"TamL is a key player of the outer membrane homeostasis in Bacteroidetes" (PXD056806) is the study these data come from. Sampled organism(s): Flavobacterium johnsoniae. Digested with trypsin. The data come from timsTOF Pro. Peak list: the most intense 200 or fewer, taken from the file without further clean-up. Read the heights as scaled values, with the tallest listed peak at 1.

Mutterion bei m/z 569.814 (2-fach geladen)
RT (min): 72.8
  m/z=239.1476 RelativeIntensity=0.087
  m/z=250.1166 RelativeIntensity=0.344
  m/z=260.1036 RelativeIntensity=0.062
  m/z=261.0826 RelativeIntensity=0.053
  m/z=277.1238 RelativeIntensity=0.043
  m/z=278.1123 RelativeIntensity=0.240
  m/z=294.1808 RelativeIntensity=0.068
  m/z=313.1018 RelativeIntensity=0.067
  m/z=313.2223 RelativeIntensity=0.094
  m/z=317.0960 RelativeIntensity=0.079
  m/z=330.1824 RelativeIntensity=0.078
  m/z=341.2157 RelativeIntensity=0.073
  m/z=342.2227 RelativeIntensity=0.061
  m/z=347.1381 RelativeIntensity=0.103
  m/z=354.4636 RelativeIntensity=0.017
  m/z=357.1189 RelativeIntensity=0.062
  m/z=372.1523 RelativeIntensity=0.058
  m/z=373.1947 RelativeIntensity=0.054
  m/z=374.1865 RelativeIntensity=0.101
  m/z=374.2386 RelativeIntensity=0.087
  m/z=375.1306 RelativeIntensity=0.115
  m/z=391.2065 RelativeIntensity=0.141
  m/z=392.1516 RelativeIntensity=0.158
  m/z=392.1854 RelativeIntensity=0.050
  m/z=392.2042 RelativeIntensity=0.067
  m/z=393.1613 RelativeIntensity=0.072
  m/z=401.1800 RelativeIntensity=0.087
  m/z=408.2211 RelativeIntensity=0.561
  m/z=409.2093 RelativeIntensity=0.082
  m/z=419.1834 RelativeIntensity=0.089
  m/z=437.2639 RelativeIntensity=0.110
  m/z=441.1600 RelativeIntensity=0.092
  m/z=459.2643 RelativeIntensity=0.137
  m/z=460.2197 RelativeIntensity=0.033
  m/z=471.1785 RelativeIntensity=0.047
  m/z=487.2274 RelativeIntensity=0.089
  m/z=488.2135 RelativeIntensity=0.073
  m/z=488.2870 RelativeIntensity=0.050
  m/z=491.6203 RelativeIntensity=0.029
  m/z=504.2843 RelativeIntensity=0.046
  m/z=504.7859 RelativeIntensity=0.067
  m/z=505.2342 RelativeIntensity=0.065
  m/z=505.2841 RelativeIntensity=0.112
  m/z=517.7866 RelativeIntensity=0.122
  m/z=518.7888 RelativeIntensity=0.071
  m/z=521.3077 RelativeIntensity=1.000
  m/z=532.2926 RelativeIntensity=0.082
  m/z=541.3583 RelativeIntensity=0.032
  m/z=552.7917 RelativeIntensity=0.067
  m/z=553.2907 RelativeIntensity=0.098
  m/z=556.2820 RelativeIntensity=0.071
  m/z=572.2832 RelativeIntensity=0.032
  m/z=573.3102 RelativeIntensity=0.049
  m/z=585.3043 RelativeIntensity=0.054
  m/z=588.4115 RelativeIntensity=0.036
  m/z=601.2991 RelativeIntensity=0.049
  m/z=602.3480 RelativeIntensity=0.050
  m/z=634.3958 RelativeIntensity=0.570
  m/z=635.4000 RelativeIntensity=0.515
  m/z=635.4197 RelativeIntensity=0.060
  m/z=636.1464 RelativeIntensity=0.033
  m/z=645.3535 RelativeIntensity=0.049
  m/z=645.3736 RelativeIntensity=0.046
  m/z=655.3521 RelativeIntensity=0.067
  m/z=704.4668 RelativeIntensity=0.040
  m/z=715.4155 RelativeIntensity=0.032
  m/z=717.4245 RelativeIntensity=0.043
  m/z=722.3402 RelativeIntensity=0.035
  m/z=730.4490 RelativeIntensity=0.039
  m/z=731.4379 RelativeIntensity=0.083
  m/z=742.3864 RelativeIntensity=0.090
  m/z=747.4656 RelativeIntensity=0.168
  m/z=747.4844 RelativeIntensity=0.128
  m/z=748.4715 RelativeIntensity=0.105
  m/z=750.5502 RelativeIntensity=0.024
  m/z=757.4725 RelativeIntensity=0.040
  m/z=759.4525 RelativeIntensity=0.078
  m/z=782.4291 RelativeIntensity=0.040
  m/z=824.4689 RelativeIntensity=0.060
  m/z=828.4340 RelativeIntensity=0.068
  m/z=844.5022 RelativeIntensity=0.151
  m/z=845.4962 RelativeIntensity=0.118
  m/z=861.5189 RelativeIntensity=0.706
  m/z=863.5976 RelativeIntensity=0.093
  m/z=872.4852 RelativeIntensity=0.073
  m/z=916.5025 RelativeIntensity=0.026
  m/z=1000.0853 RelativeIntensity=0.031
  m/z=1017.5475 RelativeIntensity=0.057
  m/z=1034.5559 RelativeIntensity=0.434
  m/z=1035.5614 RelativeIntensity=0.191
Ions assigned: {"294.1808": "y2+ +FK", "408.2211": "y3+ +N", "521.3077": "y4+ +L", "634.3958": "y5+ +L", "861.5189": "y7+ +QV", "488.2870": "y8++ +N", "278.1123": "b2+ +YN", "505.2342": "b4+ +QV", "504.2843": "y4-NH3+", "844.5022": "y7-NH3+", "260.1036": "b2-H2O+", "261.0826": "b2-NH3+", "487.2274": "b4-H2O+", "488.2135": "b4-NH3+", "601.2991": "b5-NH3+", "828.4340": "b7-NH3+", "250.1166": "a2+", "341.2157": "int QVL"}
Ranked matches:
1) YNQVLLNFK: low
2) YNQLVLNFK: very low
Two adjacent residues could be the other way round.
Observed mass: 1137.613 Da